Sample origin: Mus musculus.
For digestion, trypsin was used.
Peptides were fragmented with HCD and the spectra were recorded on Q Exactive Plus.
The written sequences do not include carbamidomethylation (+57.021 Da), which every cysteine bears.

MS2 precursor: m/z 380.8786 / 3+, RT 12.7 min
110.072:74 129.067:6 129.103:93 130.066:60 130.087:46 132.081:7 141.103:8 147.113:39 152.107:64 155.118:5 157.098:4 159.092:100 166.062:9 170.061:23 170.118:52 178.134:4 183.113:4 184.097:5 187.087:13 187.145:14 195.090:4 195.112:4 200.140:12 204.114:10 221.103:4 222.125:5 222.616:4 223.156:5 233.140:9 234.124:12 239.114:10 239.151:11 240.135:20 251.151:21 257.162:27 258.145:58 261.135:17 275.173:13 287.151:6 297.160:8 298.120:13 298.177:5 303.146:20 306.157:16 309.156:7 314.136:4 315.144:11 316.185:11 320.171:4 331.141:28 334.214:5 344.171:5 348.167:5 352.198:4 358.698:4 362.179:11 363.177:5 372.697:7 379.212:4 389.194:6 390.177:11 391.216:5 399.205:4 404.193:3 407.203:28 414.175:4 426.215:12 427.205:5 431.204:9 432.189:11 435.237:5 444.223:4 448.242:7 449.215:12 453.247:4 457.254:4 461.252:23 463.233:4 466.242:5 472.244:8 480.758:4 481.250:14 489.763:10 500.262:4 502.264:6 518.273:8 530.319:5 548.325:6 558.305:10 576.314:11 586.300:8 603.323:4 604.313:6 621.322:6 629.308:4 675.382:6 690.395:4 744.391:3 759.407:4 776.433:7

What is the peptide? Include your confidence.
NLHTK(+86.04)WQK
Conf.: 0.90
Could also be: none close

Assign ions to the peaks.
110.072  imm H
129.103  y1-H2O
130.087  y1-NH3
147.113  y1
159.092  imm W
200.140  a2
222.616  y3-NH3++
257.162  y2-H2O
258.145  y2-NH3
275.173  y2
348.167  b3-NH3
352.198  int. LHT
435.237  int. HTK(+86.04)-H2O
444.223  y3-NH3
448.242  y6-H2O++
449.215  b4-NH3
453.247  int. HTK(+86.04)
457.254  y6++
461.252  y3
466.242  b4
502.264  int. TK(+86.04)W
675.382  y4
759.407  y5-NH3
776.433  y5